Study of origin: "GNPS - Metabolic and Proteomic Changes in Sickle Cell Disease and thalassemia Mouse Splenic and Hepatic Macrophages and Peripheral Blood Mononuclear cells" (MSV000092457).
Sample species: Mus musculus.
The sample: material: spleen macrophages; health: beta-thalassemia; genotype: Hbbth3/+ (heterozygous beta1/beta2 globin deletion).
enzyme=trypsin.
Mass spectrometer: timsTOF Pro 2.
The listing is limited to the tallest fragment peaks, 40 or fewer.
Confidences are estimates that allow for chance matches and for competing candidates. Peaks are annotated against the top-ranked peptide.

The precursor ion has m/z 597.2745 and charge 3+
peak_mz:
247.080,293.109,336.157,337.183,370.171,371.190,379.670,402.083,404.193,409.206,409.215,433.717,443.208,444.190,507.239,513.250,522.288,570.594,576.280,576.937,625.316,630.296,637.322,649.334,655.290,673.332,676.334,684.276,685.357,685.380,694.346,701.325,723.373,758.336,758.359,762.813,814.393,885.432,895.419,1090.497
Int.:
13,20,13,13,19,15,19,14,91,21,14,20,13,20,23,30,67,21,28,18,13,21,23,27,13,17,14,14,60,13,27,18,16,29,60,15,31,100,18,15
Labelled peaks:
409.21	y3
522.29	y4
685.36	y5
814.39	y6
885.43	y7
404.19	b4
630.30	b6
701.33	b7
758.34	b8
379.67	b8²⁺
637.32	b7-CH4SO
694.35	b8-CH4SO
444.19	b9-H2O²⁺
673.33	a7
293.11	internal-EY
Peptide call: KM[Oxidation]GAPEAGM[Oxidation]AEYLFDK - 99%
Modifications: oxidation on M2 and oxidation on M9 | Monoisotopic mass: 1788.8063 Da | Error: -2.6 ppm | Matched intensity: 54% | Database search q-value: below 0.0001 | Protein: Ferritin heavy chain (Fth1, P09528) | Protein positions: 158-173 | Residues whose order the peaks leave open: K1-A4, P5-E6, F14-K16